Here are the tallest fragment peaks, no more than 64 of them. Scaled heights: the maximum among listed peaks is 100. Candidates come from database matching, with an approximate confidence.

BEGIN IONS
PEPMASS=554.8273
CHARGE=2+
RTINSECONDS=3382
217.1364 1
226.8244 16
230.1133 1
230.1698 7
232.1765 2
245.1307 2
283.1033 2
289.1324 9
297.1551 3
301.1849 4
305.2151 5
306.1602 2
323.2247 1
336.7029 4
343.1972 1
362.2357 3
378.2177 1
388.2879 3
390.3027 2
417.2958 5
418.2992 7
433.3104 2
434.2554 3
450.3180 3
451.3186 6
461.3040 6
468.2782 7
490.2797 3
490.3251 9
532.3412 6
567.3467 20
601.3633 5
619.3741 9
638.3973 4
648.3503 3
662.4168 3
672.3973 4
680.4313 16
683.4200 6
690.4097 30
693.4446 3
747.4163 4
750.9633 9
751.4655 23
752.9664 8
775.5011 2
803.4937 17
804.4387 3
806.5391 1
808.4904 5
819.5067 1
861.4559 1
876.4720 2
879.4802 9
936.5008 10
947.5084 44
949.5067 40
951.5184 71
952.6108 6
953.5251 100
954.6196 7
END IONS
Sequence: [TMTpro]-GVASALMR
Confidence: almost certain, 99%
Error: +0.5 ppm
Neutral mass: 1107.640 Da
Order taken from the database: M7-R8
Fragment assignments:
| m/z | ion |
|---|---|
| 289.1324 | y2-NH3 |
| 305.2151 | intact tag |
| 306.1602 | y2 |
| 362.2357 | b1 |
| 433.3104 | a2 |
| 461.3040 | b2 |
| 490.2797 | y4 |
| 532.3412 | b3 |
| 601.3633 | b4-H2O |
| 619.3741 | b4 |
| 648.3503 | y6 |
| 662.4168 | a5 |
| 672.3973 | b5-H2O |
| 690.4097 | b5 |
| 747.4163 | y7 |
| 775.5011 | a6 |
| 803.4937 | b6 |

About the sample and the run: Protein digestion was performed with trypsin. Instrument of acquisition: Orbitrap Fusion Lumos.